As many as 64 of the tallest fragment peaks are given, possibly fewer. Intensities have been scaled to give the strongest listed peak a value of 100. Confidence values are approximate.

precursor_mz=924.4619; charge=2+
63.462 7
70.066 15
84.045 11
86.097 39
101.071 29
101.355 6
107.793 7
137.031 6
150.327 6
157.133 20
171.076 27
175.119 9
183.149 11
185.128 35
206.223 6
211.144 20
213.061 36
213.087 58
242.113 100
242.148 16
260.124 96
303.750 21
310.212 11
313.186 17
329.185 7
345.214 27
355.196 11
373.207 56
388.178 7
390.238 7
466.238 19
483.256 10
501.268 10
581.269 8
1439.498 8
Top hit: STALQPLVEAAGEDYQR
Confidence in the match: fairly confident
Mods: none; Calculated monoisotopic mass: 1846.9061 Da; Matched intensity: 77%; Bond coverage: 6 of 16; Measured neutral mass: 1846.909 Da; Termini: one end was not made by the enzyme
Fragment matches: 70.066 (imm P); 84.045 (imm E-H2O); 86.097 (imm L/I); 101.071 (imm Q); 157.133 (int AL-CO); 171.076 (b2-H2O); 175.119 (y1); 183.149 (int PL-CO); 185.128 (int AL); 211.144 (int PL); 242.113 (b3-H2O); 242.148 (int LQ); 260.124 (b3); 310.212 (int PLV); 313.186 (int ALQ); 345.214 (a4); 355.196 (b4-H2O); 373.207 (b4); 466.238 (y3); 483.256 (b5-H2O); 501.268 (b5); 581.269 (y4)

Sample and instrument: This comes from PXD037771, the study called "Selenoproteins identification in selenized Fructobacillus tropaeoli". Sample source (organism): Fructobacillus tropaeoli. Sample details: strain: CRL 2034; material: cell-free extract; medium: MRSf; time: 24 h growth; extract: size-exclusion chromatography selenium peak fraction, trypsin digest. The protease used was trypsin. Mass spectrometer: Q Exactive HF. Fragmentation method: HCD.